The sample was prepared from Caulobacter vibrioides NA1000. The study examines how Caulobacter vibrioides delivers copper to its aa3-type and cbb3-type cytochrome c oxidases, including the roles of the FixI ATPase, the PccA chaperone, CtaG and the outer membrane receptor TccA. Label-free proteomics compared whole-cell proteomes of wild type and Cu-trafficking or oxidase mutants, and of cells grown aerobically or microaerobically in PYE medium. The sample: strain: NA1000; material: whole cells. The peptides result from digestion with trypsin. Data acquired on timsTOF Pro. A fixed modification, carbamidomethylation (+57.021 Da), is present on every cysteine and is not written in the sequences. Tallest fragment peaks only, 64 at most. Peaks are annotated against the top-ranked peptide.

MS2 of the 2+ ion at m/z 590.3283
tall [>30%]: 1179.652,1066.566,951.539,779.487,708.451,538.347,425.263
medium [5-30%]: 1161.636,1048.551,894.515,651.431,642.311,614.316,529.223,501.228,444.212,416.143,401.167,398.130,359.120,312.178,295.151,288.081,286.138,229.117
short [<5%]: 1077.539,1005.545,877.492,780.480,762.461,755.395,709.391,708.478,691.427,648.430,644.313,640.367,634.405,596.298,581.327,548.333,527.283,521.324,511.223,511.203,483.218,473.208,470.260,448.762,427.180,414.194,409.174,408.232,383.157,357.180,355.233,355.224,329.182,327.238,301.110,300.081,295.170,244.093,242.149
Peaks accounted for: 1066.566 y10, 708.451 y6, 538.347 y4, 779.487 y7, 951.539 y9, 425.263 y3, 1179.652 precursor, 651.431 y5, 288.081 internal-DGD, 529.223 b6, 359.120 internal-DGDA, 312.178 y2, 1048.551 y10-H2O, 894.515 y8, 401.167 b4, 295.151 y2-NH3, 229.117 b2, 642.311 b7, 286.138 b3, 614.316 a7, 501.228 a6, 755.395 b8, 521.324 y4-NH3, 244.093 internal-GDA, 762.461 y7-NH3, 355.233 internal-AGIL, 242.149 internal-AGI, 877.492 y8-NH3, 1005.545 b10, 634.405 y5-NH3, 383.157 b4-H2O, 691.427 y6-NH3, 408.232 y3-NH3, 581.327 precursor-H2O 2+
Peptide candidates:
* IDGDAGILLHR (99%)
Modifications: none
Mass error: +1.1 ppm
From protein: Citrate synthase (CCNA_01983, A0A0H3C985)
Position in protein: 59-69
Specificity: one end was not made by the enzyme
Order not fixed by the main ion series: none